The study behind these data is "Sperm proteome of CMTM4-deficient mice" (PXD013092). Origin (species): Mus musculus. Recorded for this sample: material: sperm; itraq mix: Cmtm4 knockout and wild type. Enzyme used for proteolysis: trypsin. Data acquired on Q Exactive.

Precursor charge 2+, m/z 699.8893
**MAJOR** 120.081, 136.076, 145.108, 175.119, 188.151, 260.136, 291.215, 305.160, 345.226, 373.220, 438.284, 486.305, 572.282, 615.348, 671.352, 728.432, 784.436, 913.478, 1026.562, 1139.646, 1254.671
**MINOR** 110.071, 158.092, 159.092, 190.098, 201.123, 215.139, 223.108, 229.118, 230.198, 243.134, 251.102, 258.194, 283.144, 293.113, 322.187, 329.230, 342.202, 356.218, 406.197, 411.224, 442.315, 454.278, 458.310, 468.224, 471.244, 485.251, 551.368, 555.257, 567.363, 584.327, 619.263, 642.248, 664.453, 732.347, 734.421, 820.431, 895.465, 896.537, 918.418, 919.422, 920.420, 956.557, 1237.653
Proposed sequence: (+144.10)-DIIELVSYFR, high, 99%
Modifications: an iTRAQ 4-plex tag on the N-terminus | Calculated mass: 1397.7677 Da | Mass error: -2.6 ppm | Matched intensity: 70% | Bond coverage: 9 of 9 | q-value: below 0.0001 | Organism: Mus musculus | Observed mass: 1397.764 Da
Fragment annotation:
ion	m/z
imm F	120.081
imm Y	136.076
tag ion	145.108
y1-NH3	158.092
y1	175.119
internal IE-CO	215.139
internal SY-CO	223.108
internal IE	243.134
internal SY	251.102
b1	260.136
y2-NH3	305.160
y2	322.187
internal ELV	342.202
a2	345.226
internal IIE	356.218
b2	373.220
a3	458.310
y3-NH3	468.224
y3	485.251
b3	486.305
y4-NH3	555.257
y4	572.282
b4	615.348
y5	671.352
b5	728.432
y6	784.436
y7-H2O	895.465
y7	913.478
y8	1026.562
y9	1139.646